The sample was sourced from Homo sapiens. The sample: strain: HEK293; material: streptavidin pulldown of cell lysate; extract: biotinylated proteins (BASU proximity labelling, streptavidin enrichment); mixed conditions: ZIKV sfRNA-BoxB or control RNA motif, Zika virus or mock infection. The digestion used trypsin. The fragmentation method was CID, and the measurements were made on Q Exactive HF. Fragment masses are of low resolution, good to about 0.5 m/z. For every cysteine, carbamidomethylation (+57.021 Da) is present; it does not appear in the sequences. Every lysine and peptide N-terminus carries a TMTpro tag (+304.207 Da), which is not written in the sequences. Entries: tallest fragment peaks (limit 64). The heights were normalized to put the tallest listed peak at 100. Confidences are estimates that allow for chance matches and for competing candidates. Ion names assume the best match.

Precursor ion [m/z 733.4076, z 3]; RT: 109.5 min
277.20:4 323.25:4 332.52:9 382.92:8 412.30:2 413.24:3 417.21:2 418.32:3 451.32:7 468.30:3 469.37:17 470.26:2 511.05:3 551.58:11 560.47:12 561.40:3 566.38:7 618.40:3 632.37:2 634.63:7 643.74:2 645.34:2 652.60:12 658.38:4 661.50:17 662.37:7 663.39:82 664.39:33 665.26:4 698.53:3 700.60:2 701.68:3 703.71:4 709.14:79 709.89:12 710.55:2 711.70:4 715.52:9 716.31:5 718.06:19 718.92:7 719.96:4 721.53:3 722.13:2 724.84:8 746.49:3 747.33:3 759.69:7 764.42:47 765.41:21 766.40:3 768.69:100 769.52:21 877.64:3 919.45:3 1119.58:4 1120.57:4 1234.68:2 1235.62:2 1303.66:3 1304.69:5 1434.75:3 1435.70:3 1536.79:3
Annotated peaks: 451.32 -> y1 | 566.38 -> y2 | 663.39 -> y3 | 332.52 -> y3²⁺ | 764.42 -> y4 | 382.92 -> y4²⁺ | 877.64 -> y5 | 418.32 -> b1 | 632.37 -> b3 | 919.45 -> b6 | 1119.58 -> b8 | 560.47 -> b8²⁺ | 1234.68 -> b9 | 661.50 -> b10²⁺ | 1434.75 -> b11 | 718.06 -> b11²⁺ | 768.69 -> b12²⁺ | 645.34 -> y3-H2O | 746.49 -> y4-H2O | 551.58 -> b8-H2O²⁺ | 1303.66 -> b10-H2O | 652.60 -> b10-H2O²⁺ | 709.14 -> b11-H2O²⁺ | 664.39 -> y3 M+1 | 765.41 -> y4 M+1 | 1120.57 -> b8 M+1 | 1435.70 -> b11 M+1
Candidate: LTLDGDTVDSITPDK (confidence 0.99)
Mods: only the fixed ones; Calculated monoisotopic mass: 2197.1975 Da; Precursor mass error: +1.6 ppm; Matched intensity: 73%; Backbone bonds with an ion: 10 of 14; Protein match: Phospholipase DDHD1 (DDHD1, Q8NEL9); Neutral mass: 2197.201 Da; Residues the ladder does not order: T2-L3, D4-D6, T7-V8